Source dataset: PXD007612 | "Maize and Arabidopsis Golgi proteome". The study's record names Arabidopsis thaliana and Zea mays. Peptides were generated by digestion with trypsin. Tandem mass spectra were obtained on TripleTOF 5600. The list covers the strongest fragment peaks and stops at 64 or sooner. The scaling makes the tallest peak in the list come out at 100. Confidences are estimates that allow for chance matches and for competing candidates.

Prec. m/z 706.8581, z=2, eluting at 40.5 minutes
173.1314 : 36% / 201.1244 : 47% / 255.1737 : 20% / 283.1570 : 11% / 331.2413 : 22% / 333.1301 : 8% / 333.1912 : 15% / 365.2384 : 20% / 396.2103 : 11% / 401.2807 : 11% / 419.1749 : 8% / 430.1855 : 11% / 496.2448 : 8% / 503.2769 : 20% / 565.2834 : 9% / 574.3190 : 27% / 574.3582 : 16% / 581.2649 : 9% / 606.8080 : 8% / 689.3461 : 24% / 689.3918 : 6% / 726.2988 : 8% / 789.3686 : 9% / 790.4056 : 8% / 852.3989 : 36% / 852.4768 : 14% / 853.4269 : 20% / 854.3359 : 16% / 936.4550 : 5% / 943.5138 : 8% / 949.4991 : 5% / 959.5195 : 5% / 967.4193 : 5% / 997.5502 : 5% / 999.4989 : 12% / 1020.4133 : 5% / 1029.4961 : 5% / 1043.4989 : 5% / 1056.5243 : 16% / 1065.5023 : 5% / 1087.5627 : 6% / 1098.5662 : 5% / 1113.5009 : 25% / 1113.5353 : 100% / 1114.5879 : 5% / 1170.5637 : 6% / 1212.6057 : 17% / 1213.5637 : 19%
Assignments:
331.2413 y3+
503.2769 y5+
574.3190 y6+
689.3461 y7+
852.3989 y8+
999.4989 y9+
1056.5243 y10+
1113.5353 y11+
1212.6057 y12+
606.8080 y12++
201.1244 b2+
967.4193 b10+
396.2103 b5-H2O+
173.1314 a2+
Suggested sequence: SLVGGFYDAGDAIK, probability 99%
Modified residues: none
Elemental formula: C64H97N15O21
Theoretical neutral mass: 1411.6983 Da
Explained intensity: 53%
Order not shown by the fragments: S1-L2, A12-K14